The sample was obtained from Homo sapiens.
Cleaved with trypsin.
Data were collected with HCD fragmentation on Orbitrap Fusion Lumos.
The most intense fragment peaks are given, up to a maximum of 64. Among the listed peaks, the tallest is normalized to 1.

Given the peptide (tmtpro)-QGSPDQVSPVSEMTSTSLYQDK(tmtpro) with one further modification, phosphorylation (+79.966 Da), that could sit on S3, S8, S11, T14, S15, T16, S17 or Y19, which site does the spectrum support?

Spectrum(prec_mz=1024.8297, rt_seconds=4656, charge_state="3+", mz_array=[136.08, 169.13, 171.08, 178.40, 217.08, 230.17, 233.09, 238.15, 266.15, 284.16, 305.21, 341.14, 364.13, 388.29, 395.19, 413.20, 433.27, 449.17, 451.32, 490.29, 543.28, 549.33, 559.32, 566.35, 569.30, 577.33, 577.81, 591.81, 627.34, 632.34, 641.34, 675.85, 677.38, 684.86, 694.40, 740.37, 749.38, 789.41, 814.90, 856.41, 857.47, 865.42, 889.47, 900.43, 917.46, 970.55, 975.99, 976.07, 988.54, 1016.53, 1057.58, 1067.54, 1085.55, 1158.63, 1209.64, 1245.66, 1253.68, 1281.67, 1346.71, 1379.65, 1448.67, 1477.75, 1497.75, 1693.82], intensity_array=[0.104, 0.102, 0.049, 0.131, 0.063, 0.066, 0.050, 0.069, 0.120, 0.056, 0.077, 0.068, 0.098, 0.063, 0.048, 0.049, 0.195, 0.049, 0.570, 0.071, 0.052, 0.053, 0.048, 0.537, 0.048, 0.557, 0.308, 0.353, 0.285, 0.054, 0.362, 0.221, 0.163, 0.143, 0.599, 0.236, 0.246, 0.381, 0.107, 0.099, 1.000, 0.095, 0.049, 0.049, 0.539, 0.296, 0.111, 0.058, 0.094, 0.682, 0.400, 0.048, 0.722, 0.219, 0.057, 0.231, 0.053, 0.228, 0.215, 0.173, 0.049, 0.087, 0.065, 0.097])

The site that agrees with b10 at 1379.65 and y12 at 1693.82 is S8 and not S11. Evidence: b3 at 577.33, b6 at 917.46 and b7 at 1016.53. Fits S8. Does not fit S3. Checked against y9 at 1346.71, b10 at 1379.65 and y12 at 1693.82: S8 fits, no fit for T14. Position of the modification: S8. Written out: (tmtpro)-QGSPDQVS(ph)PVSEMTSTSLYQDK(tmtpro).

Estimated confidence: very high
Fragment annotation:
136.08  imm Y
217.08  internal SE
233.09  internal MT
266.15  internal PVS-H2O
284.16  internal PVS
305.21  tag ion
341.14  internal PDQ
364.13  internal VS(ph)P
413.20  internal PVSE
433.27  b1
449.17  internal SEMT
451.32  y1
490.29  b2
549.33  a3
559.32  b3-H2O
566.35  y2
577.33  b3
677.38  y3-NH3
694.40  y3
789.41  b5
857.47  y4
889.47  a6
900.43  b6-NH3
917.46  b6
970.55  y5
988.54  a7
1016.53  b7
1057.58  y6
1085.55  b8-H3PO4
1158.63  y7
1245.66  y8
1281.67  b10-H3PO4
1346.71  y9
1379.65  b10
1448.67  b11-H2O
1477.75  y10
1497.75  b12-H3PO4
1693.82  y12